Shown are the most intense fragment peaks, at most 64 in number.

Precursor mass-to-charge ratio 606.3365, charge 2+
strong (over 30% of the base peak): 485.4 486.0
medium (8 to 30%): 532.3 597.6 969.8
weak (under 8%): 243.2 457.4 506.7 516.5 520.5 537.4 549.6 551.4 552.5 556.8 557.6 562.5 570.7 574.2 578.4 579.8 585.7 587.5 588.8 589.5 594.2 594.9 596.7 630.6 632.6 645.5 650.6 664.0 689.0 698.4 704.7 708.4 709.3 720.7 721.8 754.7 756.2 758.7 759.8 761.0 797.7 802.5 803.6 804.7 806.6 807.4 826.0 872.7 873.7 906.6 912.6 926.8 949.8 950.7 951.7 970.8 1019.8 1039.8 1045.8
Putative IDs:
1. ELPGGLEDLIR, probability 85%
Calculated monoisotopic mass: 1210.6558 Da | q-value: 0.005 | Observed mass: 1210.658 Da | Residues the ladder does not order: E1-L2, D8-R11
Fragment ions:
485.4 y9^2
969.8 y9
597.6 parent-H2O^2
970.8 y9 iso1
645.5 y5
549.6 b6-H2O
758.7 y6
872.7 y8
516.5 y4
797.7 y7-H2O
243.2 b2
873.7 y8 iso1

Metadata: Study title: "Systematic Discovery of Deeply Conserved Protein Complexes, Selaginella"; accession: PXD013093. Species sampled: Selaginella moellendorffii. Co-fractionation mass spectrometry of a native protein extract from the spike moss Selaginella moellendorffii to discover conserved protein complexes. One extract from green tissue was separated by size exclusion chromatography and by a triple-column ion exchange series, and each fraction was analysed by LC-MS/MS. Sample details: run type: fraction series; material: green tissue; extract: native protein extract, size exclusion chromatography; fraction: SEC fraction 04. Proteolysis: trypsin. Measured on Orbitrap Fusion Lumos. Low-resolution MS/MS; allow 0.5 m/z on fragment masses.